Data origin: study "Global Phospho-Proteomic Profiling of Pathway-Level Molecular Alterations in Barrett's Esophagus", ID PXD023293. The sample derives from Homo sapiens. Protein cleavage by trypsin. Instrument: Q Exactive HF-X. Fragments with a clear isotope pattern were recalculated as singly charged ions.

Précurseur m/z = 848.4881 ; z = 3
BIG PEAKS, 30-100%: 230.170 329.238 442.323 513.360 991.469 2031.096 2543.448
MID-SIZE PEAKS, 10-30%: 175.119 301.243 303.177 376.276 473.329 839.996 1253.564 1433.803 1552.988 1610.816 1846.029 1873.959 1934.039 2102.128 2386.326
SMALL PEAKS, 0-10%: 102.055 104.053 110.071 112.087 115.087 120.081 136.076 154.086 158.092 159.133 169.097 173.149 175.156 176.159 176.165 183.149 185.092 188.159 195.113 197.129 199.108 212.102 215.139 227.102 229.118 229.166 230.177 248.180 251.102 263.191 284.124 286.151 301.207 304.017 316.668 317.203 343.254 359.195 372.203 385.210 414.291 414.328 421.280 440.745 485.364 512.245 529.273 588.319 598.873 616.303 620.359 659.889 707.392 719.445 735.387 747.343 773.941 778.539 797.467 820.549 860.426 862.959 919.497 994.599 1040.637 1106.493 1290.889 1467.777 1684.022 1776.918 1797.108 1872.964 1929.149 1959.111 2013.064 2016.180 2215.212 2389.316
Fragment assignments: y1 +R (175.119), y3 +GA (303.177), y5 +PE (529.273), y6 +S (616.303), y7 +M (747.343), y8 +L (860.426), y9 +M (991.469), y10 +D (1106.493), y11 +F (1253.564), y12 +K[TMT6plex] (1610.816), y15 +PLI (1934.039), y16 +P (2031.096), y17 +A (2102.128), y18 +I (2215.212), b1 +[TMT6plex]-V (329.238), b2 +I (442.323), b3 +A (513.360), b6 +PPL (820.549), b8 +IK[TMT6plex] (1290.889), b10 +FD (1552.988), b11 +M (1684.022), b12 +L (1797.108), y1-NH3 (158.092), y3-NH3 (286.151), y5-NH3 (512.245), y16-H2O (2013.064), a1 (301.243), a2 (414.328), a3 (485.364), prec (2543.448), internal AP (169.097), internal SP (185.092), internal PP (195.113), internal PE-CO (199.108), internal PE (227.102), internal PEG (284.124), internal PPLI (421.280), internal K[TMT6plex]FD (620.359), internal PPLIK[TMT6plex] (778.539), imm. E (102.055), imm. M (104.053), imm. R-NH3 (112.087), imm. F (120.081), cleaved tag (230.170)
Call: [TMT6plex]-VIAPPLIK[TMT6plex]FDMLMSPEGAR
Reliability: confident, 99%
Molecular formula: C111[13C]8H197N25[15N]2O29S2
Calculated mass: 2542.4421 Da
Precursor error: +0.1 ppm
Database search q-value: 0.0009
From protein: Leucine-rich repeat-containing protein 20 (LRRC20, Q8TCA0)
Location: 162-180
Species: Homo sapiens
Order not shown by the fragments: P5-L6, P15-E16, G17-A18